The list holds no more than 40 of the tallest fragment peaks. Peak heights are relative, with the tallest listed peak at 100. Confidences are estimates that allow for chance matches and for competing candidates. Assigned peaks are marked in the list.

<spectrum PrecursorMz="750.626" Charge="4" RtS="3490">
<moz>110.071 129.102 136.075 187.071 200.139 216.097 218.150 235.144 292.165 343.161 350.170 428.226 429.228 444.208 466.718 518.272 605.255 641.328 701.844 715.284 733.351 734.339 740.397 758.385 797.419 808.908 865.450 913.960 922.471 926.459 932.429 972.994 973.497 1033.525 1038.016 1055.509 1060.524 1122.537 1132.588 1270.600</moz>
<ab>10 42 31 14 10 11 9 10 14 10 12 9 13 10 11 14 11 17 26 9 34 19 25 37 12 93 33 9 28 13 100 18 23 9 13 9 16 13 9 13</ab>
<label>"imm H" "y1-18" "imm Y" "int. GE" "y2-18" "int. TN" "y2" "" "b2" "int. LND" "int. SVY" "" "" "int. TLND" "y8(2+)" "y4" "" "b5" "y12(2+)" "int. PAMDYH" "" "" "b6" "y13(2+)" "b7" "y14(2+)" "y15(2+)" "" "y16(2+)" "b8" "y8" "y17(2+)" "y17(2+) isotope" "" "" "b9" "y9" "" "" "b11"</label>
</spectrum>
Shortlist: {"YKSVYVGEETNITLNDLKPAMDYHAK": 0.99}
Elemental formula: C134H207N33O43S
Theoretical neutral mass: 2998.4746 Da
Intensity explained: 82%
Bonds covered: 15 of 25
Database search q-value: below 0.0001

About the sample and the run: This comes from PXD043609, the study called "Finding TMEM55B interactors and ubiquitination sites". The sample originates from Homo sapiens. The proteins were cleaved with trypsin. Acquired on Orbitrap Fusion Lumos with HCD.